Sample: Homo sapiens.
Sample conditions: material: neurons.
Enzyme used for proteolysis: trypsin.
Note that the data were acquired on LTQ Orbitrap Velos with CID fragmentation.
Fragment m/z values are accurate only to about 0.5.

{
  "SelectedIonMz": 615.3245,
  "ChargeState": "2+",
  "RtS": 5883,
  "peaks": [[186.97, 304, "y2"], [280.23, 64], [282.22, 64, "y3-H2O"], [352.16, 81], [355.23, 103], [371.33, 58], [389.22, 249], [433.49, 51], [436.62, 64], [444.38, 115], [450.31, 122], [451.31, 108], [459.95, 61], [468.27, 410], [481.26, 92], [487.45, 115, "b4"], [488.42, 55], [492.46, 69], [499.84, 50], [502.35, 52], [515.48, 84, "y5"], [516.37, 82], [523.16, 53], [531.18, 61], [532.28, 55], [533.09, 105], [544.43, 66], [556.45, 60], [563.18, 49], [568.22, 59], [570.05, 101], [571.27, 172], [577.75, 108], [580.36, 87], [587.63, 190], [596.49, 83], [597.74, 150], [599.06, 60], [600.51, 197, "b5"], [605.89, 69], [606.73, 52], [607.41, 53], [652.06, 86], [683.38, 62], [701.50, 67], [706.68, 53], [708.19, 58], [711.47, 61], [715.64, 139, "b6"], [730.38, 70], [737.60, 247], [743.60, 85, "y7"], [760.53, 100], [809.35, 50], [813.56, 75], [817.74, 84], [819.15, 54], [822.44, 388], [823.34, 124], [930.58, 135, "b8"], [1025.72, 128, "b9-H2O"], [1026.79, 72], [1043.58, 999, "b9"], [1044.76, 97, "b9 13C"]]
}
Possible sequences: {"PFLELDTNLPA": 0.98}
Formula: C57H88N12O18
Mass error: +0.4 ppm
Cleavages seen: 5 of 10
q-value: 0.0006
Termini: one end was not made by the enzyme
Residues the ladder does not order: P1-E4, T7-N8, P10-A11